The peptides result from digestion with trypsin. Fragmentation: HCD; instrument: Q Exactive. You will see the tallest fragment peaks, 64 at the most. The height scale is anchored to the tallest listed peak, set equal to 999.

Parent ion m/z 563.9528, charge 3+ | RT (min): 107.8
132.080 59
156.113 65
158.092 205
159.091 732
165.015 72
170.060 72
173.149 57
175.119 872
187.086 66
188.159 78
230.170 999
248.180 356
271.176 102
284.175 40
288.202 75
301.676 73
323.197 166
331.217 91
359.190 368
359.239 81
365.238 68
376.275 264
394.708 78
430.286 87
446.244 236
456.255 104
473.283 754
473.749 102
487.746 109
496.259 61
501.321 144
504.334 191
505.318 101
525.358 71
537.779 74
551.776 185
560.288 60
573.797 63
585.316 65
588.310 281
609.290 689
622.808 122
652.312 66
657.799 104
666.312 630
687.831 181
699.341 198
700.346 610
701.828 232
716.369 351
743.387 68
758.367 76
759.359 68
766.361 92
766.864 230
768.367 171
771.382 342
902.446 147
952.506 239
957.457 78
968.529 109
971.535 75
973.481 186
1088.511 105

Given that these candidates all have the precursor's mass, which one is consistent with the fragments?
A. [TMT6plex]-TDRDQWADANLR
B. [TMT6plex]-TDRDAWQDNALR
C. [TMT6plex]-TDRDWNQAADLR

Option: B; peptide: [TMT6plex]-TDRDAWQDNALR. Ion matches (b and y): 15 for A, 21 for B and 11 for C.

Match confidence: 0.99
Marked peaks: 158.092 y1-NH3+, 159.091 Imm-W, 175.119 y1+, 230.170 cleaved tag, 271.176 y2-NH3+, 288.202 y2+, 301.676 b3++, 331.217 b1+, 359.190 b4++, 359.239 y3+, 394.708 b5++, 446.244 b2+, 456.255 y4-NH3+, 473.283 y4+, 487.746 b6++, 551.776 b7++, 585.316 b3-NH3+, 588.310 y5+, 609.290 b8++, 622.808 y10++, 657.799 b9-NH3++, 666.312 b9++, 699.341 y6-NH3+, 700.346 b4-NH3+, 701.828 b10++, 716.369 y6+, 758.367 b11++, 771.382 b5-NH3+, 902.446 y7+, 957.457 b6-NH3+, 973.481 y8+, 1088.511 y9+